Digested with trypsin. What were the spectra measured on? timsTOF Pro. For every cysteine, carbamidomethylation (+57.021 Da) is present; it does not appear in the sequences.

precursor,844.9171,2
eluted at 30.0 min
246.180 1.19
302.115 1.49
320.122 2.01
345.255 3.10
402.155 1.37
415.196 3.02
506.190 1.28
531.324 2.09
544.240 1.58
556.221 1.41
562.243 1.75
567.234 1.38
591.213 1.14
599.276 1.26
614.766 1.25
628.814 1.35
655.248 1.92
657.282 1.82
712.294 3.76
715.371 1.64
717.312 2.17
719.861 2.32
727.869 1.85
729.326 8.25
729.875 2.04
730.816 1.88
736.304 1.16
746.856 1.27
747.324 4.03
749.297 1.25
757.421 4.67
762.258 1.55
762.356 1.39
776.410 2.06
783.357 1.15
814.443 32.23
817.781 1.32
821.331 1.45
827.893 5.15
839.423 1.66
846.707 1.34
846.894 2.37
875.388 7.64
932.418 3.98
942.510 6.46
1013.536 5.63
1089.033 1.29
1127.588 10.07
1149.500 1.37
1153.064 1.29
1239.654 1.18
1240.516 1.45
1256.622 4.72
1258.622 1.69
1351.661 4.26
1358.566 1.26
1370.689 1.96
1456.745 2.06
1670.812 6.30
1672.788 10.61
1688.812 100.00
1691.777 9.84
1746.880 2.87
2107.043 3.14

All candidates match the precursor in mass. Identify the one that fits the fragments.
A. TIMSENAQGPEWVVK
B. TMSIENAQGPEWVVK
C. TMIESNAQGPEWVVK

B fits best. Matching the b and y ions to the spectrum gives 14 for A, 16 for B and 13 for C.

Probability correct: 99%
Matched peaks: {"246.180": "y2", "345.255": "y3", "531.324": "y4", "757.421": "y6", "814.443": "y7", "942.510": "y8", "1013.536": "y9", "1127.588": "y10", "1256.622": "y11", "628.814": "y11++", "1456.745": "y13", "320.122": "b3", "562.243": "b5", "747.324": "b7", "875.388": "b8", "932.418": "b9", "719.861": "y13-H2O++", "302.115": "b3-H2O", "415.196": "b4-H2O", "544.240": "b5-H2O", "729.326": "b7-H2O"}